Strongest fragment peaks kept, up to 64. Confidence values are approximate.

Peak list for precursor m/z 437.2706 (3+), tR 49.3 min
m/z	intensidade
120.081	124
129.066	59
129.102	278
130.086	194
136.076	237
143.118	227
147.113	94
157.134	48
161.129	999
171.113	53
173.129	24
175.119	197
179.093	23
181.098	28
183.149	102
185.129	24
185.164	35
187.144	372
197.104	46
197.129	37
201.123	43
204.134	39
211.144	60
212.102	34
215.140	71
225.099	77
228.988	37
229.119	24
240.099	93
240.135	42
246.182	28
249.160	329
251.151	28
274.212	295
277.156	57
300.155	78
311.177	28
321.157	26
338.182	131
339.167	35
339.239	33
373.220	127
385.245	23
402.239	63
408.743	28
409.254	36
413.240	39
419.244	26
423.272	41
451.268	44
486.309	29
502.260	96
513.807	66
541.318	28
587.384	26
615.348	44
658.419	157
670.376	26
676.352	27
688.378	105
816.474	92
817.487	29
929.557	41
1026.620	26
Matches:
1. LGIPLKW[Oxidation]IPTR: 90%
Elemental formula: C63H104N16O14; Monoisotopic mass: 1308.7918 Da; Mass error: -1.4 ppm; Intensity explained: 16%; Bonds covered: 8 of 10; Measured neutral mass: 1308.790 Da; Residues the ladder does not order: L1-G2, P9-T10
Annotation: 175.119 is y1; 373.220 is y3; 486.309 is y4; 688.378 is y5; 816.474 is y6; 408.743 is y6^2; 929.557 is y7; 1026.620 is y8; 513.807 is y8^2; 171.113 is b2; 143.118 is a2

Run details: Sample conditions: organism: Metallosphaera javensis; material: whole cells; treatment: none (host monoculture). Proteins were digested with trypsin. Instrument: Orbitrap Exploris 480, HCD.